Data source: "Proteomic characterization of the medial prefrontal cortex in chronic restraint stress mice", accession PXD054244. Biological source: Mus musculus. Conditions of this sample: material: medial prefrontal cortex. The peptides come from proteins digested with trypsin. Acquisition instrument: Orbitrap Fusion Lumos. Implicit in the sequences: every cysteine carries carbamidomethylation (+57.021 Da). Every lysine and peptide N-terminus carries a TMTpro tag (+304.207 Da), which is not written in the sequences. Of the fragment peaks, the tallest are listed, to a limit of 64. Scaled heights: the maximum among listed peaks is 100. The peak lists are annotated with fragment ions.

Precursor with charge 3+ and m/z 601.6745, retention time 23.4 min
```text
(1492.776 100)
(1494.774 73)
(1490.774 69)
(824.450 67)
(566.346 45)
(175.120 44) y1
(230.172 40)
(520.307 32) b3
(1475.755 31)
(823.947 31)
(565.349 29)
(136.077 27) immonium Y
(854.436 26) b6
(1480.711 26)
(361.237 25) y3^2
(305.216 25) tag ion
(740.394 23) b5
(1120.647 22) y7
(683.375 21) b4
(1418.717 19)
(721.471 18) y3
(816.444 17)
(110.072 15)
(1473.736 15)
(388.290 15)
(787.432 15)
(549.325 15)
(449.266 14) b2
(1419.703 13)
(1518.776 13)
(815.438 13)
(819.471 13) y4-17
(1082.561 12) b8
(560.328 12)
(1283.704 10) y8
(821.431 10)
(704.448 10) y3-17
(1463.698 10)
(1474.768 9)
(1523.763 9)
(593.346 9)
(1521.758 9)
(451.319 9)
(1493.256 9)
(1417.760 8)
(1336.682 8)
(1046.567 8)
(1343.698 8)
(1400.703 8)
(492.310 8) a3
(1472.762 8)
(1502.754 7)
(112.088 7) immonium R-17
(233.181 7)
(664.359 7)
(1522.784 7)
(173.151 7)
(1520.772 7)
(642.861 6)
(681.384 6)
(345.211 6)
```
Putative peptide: GSAYGNIDNKR
How sure: 99%
Modified residues: only the fixed ones | Elemental formula: C65[13C]14H129N19[15N]4O24 | Theoretical neutral mass: 1801.9932 Da | Bonds covered: 7 of 10 | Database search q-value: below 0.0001 | Protein: 1-acyl-sn-glycerol-3-phosphate acyltransferase delta (Agpat4, Q8K4X7) | Organism: Mus musculus | Neutral mass: 1802.002 Da